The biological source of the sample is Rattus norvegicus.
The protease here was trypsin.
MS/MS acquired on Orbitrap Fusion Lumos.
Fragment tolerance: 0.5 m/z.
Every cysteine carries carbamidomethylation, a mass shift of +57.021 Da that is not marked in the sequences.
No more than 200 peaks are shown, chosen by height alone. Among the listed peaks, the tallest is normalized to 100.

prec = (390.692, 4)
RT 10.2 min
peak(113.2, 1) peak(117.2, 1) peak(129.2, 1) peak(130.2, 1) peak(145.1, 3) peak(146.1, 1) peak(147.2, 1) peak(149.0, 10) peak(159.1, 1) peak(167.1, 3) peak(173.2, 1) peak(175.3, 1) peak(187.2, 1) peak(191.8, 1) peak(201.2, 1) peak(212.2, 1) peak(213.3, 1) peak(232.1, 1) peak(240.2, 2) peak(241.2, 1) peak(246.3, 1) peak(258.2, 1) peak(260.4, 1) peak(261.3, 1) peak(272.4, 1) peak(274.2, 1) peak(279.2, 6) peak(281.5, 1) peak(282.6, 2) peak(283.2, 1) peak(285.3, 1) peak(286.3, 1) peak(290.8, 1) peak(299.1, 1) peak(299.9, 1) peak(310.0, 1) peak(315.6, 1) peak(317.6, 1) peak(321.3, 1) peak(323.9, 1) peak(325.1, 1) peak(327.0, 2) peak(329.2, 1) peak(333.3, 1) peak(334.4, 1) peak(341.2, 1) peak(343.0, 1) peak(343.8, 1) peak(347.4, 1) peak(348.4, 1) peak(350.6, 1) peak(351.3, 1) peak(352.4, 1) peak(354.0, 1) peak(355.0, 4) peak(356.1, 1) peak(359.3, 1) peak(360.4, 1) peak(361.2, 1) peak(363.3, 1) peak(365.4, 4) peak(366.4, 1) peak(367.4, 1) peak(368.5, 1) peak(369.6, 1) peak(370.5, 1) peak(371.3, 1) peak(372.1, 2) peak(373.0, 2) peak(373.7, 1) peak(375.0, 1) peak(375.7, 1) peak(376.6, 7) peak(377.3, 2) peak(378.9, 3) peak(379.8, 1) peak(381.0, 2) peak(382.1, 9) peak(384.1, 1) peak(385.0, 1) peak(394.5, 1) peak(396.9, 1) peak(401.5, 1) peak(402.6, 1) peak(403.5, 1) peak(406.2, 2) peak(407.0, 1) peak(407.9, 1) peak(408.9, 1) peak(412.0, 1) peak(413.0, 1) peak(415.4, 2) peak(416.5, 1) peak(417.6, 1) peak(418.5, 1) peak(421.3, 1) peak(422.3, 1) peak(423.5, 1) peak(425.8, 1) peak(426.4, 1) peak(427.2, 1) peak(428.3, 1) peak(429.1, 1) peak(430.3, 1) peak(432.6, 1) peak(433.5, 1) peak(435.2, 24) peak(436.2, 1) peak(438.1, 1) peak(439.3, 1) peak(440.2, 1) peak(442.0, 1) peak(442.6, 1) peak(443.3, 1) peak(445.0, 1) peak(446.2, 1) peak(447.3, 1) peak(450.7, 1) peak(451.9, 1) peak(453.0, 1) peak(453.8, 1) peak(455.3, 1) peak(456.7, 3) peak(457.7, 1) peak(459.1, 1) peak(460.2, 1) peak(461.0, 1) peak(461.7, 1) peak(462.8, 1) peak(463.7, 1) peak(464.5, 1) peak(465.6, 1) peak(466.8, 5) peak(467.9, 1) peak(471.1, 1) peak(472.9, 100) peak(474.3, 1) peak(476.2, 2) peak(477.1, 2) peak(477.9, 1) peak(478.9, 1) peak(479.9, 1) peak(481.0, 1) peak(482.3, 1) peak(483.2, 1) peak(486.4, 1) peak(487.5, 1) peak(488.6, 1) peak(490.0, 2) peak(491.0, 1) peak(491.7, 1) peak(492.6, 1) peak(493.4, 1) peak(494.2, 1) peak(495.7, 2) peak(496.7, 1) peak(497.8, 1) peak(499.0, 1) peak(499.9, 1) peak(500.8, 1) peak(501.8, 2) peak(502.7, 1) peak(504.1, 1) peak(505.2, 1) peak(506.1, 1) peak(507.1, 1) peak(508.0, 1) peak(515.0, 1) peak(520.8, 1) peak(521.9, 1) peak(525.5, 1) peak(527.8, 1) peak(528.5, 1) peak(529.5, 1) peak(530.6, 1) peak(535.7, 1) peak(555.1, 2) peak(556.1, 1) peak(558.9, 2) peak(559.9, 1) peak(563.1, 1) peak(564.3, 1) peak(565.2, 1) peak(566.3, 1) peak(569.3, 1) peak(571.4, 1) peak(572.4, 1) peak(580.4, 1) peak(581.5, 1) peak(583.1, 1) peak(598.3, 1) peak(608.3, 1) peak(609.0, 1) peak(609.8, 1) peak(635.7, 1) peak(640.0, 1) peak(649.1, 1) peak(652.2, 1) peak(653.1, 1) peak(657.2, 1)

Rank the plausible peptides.
GSLSVGDKDHACSVK (0.99)

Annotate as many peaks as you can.
- b2, 145.1
- b3-H2O, 240.2
- y12^3, 435.2
- y8^2, 472.9
- y4-NH3, 476.2
- y10^2, 558.9